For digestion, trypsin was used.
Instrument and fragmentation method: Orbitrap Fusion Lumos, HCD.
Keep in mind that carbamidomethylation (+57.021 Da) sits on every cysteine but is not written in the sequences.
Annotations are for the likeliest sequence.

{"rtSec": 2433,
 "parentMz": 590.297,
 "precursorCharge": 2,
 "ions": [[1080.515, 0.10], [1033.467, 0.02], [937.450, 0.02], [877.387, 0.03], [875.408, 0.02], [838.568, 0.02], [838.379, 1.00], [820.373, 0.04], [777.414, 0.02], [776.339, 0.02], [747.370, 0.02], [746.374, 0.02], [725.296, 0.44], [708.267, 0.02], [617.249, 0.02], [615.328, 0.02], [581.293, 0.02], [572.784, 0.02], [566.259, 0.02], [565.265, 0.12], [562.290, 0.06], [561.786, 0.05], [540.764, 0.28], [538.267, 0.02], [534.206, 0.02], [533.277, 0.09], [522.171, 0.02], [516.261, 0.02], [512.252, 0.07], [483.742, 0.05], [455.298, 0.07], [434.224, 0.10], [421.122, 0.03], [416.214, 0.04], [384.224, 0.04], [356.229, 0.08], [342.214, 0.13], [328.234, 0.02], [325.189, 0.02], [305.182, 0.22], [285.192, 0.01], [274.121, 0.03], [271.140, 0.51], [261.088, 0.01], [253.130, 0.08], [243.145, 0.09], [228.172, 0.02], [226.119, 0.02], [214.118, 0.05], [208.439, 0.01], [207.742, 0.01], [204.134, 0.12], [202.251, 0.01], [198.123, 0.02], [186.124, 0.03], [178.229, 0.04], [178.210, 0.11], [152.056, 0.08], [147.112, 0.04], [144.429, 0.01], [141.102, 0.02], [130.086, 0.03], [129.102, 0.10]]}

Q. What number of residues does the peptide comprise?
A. Number of residues: 9.

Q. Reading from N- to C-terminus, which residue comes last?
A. Lysine (K).

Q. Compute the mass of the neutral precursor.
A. 1178.579 Da. Working: subtract the proton mass 1.00728 from the m/z, then multiply by 2.

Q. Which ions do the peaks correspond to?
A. 147.112 [y1 +K] | 204.134 [y2 +G] | 305.182 [y3 +T] | 434.224 [y4 +E] | 565.265 [y5 +M] | 725.296 [y6 +C] | 838.379 [y7 +I] | 1080.515 [y8 +K[GG]] | 540.764 [y8^2] | 342.214 [b2 +VK[GG]] | 455.298 [b3 +I] | 615.328 [b4 +C] | 746.374 [b5 +M] | 875.408 [b6 +E] | 129.102 [y1-18] | 130.086 [y1-17] | 186.124 [y2-18] | 416.214 [y4-18] | 708.267 [y6-17] | 820.373 [y7-18] | 325.189 [b2-17] | 581.293 [parent-18^2] | 261.088 [internal-ME] | 274.121 [internal-IC] | 328.234 [internal-K[GG]I-28] | 356.229 [internal-K[GG]I] | 421.122 [internal-CME] | 516.261 [internal-K[GG]IC] | 522.171 [internal-CMET] | 534.206 [internal-ICME]

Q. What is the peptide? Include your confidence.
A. VK[GG]ICMETGK
Probability: 0.99

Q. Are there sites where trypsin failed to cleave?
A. No site was missed.